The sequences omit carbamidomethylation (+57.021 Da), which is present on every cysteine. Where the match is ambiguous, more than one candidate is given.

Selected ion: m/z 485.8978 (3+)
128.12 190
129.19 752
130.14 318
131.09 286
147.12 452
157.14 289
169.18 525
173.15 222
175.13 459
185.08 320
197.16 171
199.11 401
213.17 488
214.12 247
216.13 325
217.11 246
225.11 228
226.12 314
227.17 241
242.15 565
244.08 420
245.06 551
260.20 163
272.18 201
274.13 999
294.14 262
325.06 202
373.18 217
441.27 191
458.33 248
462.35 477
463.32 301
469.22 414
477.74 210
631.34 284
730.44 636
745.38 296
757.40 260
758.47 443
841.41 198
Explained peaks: y1 +K 147.12; y2 +F 294.14; y4 +PA 462.35; y7 +GTH 757.40; y9(2+) +PV 477.74; b2 +NE 244.08; y1-H2O 129.19; b2-H2O 226.12; a2 216.13
Proposed sequence: NEDGSPVGTHPAFK
Estimated confidence: very likely, 90%
Other possibilities: none found
Calculated monoisotopic mass: 1454.6790 Da
Precursor mass error: -5.1 ppm
Matched intensity: 25%
Cleavages seen: 6 of 13
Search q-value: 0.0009
Protein: Tryptophan synthase beta chain-like PALP domain-containing protein (AB1Y20_009742, A0AB34K5D7)
Protein's organism: Prymnesium parvum
Measured neutral mass: 1454.672 Da
Residues whose order the peaks leave open: N1-E2, D3-S5, P6-V7, G8-H10, P11-A12

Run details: Sample: Prymnesium parvum. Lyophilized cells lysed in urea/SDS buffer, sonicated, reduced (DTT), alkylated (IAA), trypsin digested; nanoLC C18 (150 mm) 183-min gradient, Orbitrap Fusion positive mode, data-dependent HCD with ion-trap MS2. Digestion was done with trypsin. Precursors were fragmented using HCD; instrument: Orbitrap Fusion. Fragment m/z values are accurate only to about 0.5.